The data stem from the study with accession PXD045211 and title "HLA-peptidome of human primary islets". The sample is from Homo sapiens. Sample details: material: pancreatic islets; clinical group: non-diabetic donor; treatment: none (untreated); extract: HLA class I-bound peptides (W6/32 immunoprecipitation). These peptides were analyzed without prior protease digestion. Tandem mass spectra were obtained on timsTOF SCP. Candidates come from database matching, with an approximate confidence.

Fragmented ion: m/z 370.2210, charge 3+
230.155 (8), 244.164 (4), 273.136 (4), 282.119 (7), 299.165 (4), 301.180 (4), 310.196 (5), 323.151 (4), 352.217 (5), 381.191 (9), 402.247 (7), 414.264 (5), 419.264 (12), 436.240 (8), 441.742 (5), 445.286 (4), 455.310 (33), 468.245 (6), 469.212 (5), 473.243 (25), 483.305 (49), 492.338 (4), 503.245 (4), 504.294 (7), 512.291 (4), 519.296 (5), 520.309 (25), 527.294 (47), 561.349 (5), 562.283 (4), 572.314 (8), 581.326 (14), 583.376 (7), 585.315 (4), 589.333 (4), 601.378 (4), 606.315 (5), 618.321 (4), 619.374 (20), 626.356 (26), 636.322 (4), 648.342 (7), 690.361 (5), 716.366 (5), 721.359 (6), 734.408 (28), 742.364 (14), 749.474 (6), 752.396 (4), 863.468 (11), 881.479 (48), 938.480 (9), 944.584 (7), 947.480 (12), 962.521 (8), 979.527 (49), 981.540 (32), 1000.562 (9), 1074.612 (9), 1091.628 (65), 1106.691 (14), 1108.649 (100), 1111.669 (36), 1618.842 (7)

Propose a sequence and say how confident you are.
KVFDVTKGSK, almost certain

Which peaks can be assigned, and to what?
p+ = 1108.649 | y(8)+ = 881.479 | y(7)+ = 734.408 | b(4)-NH3+ = 473.243 | y(5)+ = 520.309 | y(6)+ = 619.374 | y(4)+ = 419.264 | y(8)-H2O+ = 863.468 | b(9)+ = 962.521 | b(5)-NH3+ = 572.314 | y(4)-NH3+ = 402.247 | y(6)++ = 310.196 | b(6)+ = 690.361 | y(7)-H2O+ = 716.366 | y(6)-H2O++ = 301.180 | b(5)+ = 589.333 | y(6)-H2O+ = 601.378

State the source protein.
Membrane-associated progesterone receptor component 2 (PGRMC2, O15173), residues 126 to 135.